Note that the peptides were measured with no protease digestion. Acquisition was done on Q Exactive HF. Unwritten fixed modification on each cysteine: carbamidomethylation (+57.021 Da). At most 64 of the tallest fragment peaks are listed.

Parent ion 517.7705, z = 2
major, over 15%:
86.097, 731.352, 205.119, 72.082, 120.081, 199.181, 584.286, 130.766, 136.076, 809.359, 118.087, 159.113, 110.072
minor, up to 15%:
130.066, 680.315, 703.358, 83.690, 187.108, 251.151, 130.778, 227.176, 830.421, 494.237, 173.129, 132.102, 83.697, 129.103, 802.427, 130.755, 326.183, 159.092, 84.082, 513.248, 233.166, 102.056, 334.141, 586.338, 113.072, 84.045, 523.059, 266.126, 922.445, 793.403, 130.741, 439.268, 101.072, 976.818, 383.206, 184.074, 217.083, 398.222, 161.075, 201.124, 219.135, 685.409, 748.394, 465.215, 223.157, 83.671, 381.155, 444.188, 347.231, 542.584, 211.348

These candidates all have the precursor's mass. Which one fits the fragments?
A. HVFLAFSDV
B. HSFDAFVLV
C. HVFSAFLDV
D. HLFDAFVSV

The answer is HLFDAFVSV, option D.

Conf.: almost certain
What each peak is: imm L/I 86.097, b6 731.352, y2 205.119, imm V 72.082, imm F 120.081, b5 584.286, y1 118.087, imm H 110.072, a6 703.358, y2-H2O 187.108, b2 251.151, b7 830.421, a7 802.427, b4 513.248, FDA internal 334.141, b3 398.222, a2 223.157